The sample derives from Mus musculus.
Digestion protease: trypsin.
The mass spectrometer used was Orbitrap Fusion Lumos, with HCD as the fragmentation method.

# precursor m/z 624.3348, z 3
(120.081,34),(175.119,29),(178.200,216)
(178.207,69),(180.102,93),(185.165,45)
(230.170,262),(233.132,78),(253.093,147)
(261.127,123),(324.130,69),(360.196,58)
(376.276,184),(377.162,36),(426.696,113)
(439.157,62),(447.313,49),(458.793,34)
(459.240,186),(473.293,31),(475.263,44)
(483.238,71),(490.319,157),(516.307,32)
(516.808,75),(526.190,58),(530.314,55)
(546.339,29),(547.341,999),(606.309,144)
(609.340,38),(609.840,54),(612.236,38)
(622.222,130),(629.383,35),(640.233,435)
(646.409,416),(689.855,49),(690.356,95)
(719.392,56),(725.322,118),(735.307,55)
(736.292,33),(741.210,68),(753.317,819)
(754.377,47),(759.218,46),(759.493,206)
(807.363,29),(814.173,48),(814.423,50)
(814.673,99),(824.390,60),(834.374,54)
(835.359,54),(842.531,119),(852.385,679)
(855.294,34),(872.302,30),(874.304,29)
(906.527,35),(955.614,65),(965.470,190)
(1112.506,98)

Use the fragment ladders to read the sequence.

In neutral form, the 3+ precursor at m/z 624.3348 has a mass of 1869.983 Da.

y series, read from the C-terminus, starting from water plus a proton (19.018):
y1 376.276: +357.258 = K(+229.16)
y2 490.319: +114.043 = N
y3 547.341: +57.022 = G
y4 646.409: +99.068 = V
y5 759.493: +113.084 = L/I
y6 906.527: +147.034 = M(+15.99)
Delta (MH+ - last y): 964.46 = a stretch of undetermined residues

Here is the b series, read from the N-terminus and starting from a proton (1.007):
b2 253.093: +252.086 = a gap that may be D + H (this step gives no order)
b3 324.130: +71.037 = A
b4 439.157: +115.027 = D
b5 526.190: +87.033 = S
b6 640.233: +114.043 = N
b7 753.317: +113.084 = L/I
b8 852.385: +99.068 = V
b9 965.470: +113.085 = L/I
b10 1112.506: +147.036 = M(+15.99)

Partial sequence: <252.086>ADSNLVLM(+15.99)LVGNK(+229.16). Read L as L or I.

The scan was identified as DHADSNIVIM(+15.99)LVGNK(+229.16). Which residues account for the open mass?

252.086 = DH (calculated 252.086)
Total: 1869.982 Da calculated, 1869.983 Da from the precursor.

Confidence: very high, 99%
Peak assignments:
ion	m/z
intact tag	230.170
int. IM(+15.99)-CO	233.132
b2	253.093
int. IM(+15.99)	261.127
b3	324.130
int. VIM(+15.99)	360.196
y1	376.276
b7(2+)	377.162
b8(2+)	426.696
b4	439.157
y2-NH3	473.293
b9(2+)	483.238
y2	490.319
b5	526.190
y3-NH3	530.314
y3	547.341
a6	612.236
b6-H2O	622.222
y4-NH3	629.383
b6	640.233
y4	646.409
a7	725.322
b7-H2O	735.307
b7-NH3	736.292
b7	753.317
y5	759.493
a8	824.390
b8-H2O	834.374
b8-NH3	835.359
y6-CH4SO	842.531
b8	852.385
y6	906.527
y7-CH4SO	955.614
b9	965.470
b10	1112.506